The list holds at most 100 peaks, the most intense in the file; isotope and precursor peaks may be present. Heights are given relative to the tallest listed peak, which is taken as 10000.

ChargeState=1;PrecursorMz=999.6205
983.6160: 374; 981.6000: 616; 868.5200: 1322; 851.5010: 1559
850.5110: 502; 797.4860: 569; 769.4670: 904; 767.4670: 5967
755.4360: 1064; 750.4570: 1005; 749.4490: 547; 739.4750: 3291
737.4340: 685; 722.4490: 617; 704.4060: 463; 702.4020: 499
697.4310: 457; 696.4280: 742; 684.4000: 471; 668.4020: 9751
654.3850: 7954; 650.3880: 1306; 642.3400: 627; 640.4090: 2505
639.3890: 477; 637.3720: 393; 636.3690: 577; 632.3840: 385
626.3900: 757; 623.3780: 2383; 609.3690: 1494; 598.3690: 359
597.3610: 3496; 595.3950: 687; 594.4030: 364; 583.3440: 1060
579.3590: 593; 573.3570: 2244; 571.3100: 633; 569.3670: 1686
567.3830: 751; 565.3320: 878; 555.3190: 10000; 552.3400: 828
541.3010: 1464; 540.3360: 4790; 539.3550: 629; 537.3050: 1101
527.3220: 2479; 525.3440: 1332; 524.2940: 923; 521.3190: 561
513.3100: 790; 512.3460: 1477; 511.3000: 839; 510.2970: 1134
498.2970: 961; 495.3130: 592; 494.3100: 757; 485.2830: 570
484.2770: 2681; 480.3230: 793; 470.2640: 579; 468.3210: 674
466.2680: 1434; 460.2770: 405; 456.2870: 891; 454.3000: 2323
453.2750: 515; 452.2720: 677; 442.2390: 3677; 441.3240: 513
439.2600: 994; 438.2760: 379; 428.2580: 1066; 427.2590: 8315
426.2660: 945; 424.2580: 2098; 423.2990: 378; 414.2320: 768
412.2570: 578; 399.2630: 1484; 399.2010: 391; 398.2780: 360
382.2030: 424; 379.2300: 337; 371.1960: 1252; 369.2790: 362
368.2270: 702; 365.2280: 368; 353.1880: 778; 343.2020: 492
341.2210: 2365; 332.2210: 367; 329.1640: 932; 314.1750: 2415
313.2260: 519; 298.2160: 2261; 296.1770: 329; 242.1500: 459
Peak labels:
ion	m/z
y3	332.2210
y5	460.2770
y6	573.3570
y7	702.4020
b3	298.2160
b4	427.2590
b5	540.3360
b6	597.3610
b7	668.4020
b8	767.4670
b9	868.5200
y7-H2O	684.4000
y8-H2O	755.4360
b6-H2O	579.3590
b7-H2O	650.3880
b8-H2O	749.4490
b9-H2O	850.5110
a4	399.2630
a5	512.3460
a6	569.3670
a7	640.4090
a8	739.4750
prec-H2O	981.6000
int. IGA	242.1500
int. LAE	314.1750
int. IGAV	341.2210
int. AEIG	371.1960
b4 13C	428.2580
b6 13C	598.3690
Candidates, best first:
#1 LLAEIGAVTL, very high, 99%
Modified residues: none
Elemental formula: C46H82N10O14
Monoisotopic mass: 998.6012 Da
Precursor mass error: +12.0 ppm
Intensity explained: 44%
Cleavages seen: 7 of 9
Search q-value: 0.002
Organism: Homo sapiens
Residues whose order the peaks leave open: L1-A3

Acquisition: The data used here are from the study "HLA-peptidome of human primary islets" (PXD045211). The sample originates from Homo sapiens. The sample: material: pancreatic islets; clinical group: non-diabetic donor; treatment: none (untreated); extract: HLA class I-bound peptides (W6/32 immunoprecipitation). Enzyme field: none; sample not digested. Analysis was carried out on timsTOF SCP.